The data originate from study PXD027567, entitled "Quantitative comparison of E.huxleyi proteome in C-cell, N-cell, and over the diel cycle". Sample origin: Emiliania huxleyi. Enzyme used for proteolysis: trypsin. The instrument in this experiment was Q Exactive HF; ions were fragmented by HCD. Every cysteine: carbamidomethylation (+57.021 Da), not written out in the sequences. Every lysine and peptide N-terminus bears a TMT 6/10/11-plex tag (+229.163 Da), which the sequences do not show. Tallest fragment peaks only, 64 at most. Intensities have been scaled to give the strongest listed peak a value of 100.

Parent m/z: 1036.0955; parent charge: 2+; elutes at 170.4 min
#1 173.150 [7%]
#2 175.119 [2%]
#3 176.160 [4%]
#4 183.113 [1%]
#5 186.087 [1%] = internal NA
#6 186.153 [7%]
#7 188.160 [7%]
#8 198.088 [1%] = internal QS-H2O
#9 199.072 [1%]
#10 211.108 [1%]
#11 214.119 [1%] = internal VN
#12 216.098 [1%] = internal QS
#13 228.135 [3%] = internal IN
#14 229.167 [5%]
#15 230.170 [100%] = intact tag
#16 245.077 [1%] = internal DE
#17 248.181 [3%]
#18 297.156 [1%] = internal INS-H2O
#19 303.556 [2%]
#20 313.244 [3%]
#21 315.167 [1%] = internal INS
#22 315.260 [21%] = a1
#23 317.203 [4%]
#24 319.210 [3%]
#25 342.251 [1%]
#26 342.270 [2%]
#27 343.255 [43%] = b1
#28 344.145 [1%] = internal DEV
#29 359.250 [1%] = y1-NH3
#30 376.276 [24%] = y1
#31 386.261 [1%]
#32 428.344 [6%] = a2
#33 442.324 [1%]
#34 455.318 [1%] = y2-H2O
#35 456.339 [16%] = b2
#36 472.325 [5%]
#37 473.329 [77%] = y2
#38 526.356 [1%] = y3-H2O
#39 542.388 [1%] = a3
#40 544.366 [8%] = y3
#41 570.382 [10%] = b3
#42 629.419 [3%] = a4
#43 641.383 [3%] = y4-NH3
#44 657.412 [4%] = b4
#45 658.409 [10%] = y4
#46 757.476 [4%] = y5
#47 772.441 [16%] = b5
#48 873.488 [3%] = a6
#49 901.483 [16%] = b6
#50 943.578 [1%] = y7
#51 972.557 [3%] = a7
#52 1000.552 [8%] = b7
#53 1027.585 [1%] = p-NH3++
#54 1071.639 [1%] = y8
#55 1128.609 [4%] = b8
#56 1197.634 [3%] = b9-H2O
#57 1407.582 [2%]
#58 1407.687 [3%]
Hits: {"LINSDEVQSVVNAPK": 0.99}
PTMs: only the fixed ones; Molecular formula: C85[13C]8H157N21[15N]2O29; Precursor error: +1.8 ppm; Matched intensity: 87%; Backbone bonds with an ion: 13 of 14; Measured neutral mass: 2070.176 Da; Stretches of unproven order: S9-V10